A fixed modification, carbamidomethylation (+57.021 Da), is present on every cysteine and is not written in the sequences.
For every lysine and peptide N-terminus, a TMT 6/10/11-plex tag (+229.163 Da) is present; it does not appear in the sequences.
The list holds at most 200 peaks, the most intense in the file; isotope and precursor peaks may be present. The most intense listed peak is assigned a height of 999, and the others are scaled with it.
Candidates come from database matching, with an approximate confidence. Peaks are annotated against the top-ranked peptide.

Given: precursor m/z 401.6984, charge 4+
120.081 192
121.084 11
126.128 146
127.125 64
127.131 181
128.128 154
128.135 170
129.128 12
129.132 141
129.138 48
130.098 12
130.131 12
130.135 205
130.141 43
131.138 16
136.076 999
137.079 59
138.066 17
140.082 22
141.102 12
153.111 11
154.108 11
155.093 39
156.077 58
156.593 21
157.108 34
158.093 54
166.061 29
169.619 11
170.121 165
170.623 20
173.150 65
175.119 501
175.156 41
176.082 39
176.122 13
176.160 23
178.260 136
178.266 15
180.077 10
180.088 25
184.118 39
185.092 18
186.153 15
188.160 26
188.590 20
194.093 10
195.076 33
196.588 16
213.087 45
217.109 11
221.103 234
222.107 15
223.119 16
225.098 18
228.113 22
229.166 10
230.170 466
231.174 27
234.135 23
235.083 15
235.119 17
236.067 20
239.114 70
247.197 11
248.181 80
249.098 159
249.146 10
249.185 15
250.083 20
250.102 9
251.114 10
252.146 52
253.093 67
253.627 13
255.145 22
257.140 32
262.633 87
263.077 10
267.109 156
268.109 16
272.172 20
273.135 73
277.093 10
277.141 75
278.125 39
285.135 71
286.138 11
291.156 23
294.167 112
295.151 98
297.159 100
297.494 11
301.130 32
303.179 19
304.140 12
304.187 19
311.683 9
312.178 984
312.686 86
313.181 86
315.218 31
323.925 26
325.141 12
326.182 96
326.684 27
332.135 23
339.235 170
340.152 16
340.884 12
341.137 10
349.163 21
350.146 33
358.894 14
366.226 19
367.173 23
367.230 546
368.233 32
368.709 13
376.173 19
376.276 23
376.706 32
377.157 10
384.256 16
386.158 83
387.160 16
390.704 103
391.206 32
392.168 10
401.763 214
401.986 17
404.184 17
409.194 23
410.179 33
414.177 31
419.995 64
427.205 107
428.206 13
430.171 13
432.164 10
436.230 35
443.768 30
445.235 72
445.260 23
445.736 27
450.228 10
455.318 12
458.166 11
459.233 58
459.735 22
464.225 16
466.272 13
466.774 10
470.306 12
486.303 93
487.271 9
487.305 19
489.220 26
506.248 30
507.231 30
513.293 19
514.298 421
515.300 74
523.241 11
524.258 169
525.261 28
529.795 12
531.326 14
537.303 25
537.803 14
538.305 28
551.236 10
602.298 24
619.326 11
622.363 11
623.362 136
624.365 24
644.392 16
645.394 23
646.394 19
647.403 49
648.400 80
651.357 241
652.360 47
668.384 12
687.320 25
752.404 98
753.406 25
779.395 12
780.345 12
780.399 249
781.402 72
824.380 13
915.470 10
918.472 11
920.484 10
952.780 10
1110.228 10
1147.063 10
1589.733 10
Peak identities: 120.081 immonium F | 121.084 immonium F isotope | 126.128 reporter | 127.125 reporter | 127.131 reporter | 128.128 reporter | 128.135 reporter | 129.128 reporter | 129.132 reporter | 129.138 reporter | 130.131 reporter | 130.135 reporter | 130.141 reporter | 131.138 reporter | 136.076 immonium Y | 137.079 immonium Y isotope | 156.593 y2++ | 157.108 y1-H2O | 158.093 y1-NH3 | 175.119 y1 | 176.122 y1 isotope | 184.118 b1++ | 185.092 int(PD-CO) | 213.087 int(PD) | 225.098 int(DH-CO) | 230.170 whole tag | 231.174 whole tag isotope | 239.114 int(HE-CO) | 249.098 int(HE-H2O) | 253.093 int(DH) | 253.627 y4-H2O++ | 257.140 int(FH-CO) | 262.633 y4++ | 267.109 int(HE) | 273.135 int(HY-CO) | 285.135 int(FH) | 286.138 int(FH) isotope | 294.167 y2-H2O | 295.151 y2-NH3 | 301.130 int(HY) | 312.178 y2 | 313.181 y2 isotope | 326.182 b3++ | 326.684 b3++ isotope | 339.235 a1 | 350.146 int(PDH) | 367.230 b1 | 368.233 b1 isotope | 390.704 b4++ | 391.206 b4++ isotope | 404.184 y6-NH3++ | 409.194 y3-H2O | 410.179 y3-NH3 | 414.177 int(FHE) | 427.205 y3 | 428.206 y3 isotope | 430.171 int(EHY) | 450.228 b5-H2O++ | 459.233 b5++ | 459.735 b5++ isotope | 486.303 a2 | 487.305 a2 isotope | 506.248 y4-H2O | 507.231 y4-NH3 | 514.298 b2 | 515.300 b2 isotope | 524.258 y4 | 525.261 y4 isotope | 551.236 int(FHEH) | 623.362 a3 | 624.365 a3 isotope | 651.357 b3 | 652.360 b3 isotope | 687.320 y5 | 752.404 a4 | 753.406 a4 isotope | 780.399 b4 | 781.402 b4 isotope | 824.380 y6
Match: HFHEHYPDHR
Probability correct: 99%
Mods: only the fixed ones; Precursor error: +0.1 ppm; Bond coverage: 9 of 9; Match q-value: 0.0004; Species: Cricetulus griseus; Precursor neutral mass: 1602.764 Da; Order taken from the database: none

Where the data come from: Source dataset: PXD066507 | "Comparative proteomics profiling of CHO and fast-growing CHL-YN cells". Taxonomy: Cricetulus griseus. Conditions of this sample: tmt channels: CHO-K1-IgG cells, CHL-YN-IgG cells, lung tissue (triplicates); fraction: 23. Proteolysis: trypsin. Recorded with HCD fragmentation (instrument: Orbitrap Fusion Lumos).